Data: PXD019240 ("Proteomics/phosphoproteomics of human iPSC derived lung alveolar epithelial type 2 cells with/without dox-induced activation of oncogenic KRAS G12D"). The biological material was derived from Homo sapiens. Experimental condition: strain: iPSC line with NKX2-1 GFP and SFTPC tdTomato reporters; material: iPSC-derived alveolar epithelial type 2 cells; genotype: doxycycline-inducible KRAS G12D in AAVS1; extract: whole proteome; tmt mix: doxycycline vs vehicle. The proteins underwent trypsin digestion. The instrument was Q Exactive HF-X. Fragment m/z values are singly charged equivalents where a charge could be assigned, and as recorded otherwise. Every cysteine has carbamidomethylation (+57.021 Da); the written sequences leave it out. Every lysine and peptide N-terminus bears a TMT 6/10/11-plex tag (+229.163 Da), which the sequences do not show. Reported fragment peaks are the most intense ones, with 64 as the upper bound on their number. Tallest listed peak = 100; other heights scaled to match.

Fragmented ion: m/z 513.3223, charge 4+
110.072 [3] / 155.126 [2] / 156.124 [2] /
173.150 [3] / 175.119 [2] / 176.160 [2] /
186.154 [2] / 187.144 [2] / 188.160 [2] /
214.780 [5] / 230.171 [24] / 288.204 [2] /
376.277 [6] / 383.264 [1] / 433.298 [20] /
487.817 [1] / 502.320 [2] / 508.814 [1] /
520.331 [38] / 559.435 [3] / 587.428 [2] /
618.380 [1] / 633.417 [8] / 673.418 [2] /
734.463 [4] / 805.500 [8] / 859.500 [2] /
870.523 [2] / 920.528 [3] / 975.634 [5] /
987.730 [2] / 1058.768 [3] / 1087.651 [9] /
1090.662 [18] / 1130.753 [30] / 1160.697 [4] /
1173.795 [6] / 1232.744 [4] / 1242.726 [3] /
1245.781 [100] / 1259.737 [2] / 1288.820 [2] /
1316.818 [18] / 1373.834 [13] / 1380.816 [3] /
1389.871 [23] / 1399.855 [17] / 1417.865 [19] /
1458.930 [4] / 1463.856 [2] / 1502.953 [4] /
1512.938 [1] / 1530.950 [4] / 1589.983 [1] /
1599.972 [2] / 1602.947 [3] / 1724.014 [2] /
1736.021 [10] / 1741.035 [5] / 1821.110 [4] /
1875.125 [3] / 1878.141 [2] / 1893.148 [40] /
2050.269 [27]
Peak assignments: y1 +K (376.277), y2 +G (433.298), y3 +S (520.331), y4 +L (633.417), y5 +T (734.463), y6 +A (805.500), y7 +D (920.528), y10 +AKD (1463.856), b1 +K (587.428), b4 +AKD (1130.753), b5 +D (1245.781), b6 +A (1316.818), b7 +T (1417.865), b8 +L (1530.950), y3-H2O (502.320), b7-H2O (1399.855), b8-H2O (1512.938), b9-H2O (1599.972), a1 (559.435), a3 (987.730), a6 (1288.820), a7 (1389.871), a8 (1502.953), p (2050.269), whole tag (230.171)
Best hit: KAKDDATLSGK, 0.99
PTMs: only the fixed ones
Monoisotopic mass: 2049.2605 Da
Precursor error: -0.2 ppm
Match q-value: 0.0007
From protein: 28 kDa heat- and acid-stable phosphoprotein (PDAP1, Q13442)
Order not shown by the fragments: A2-D4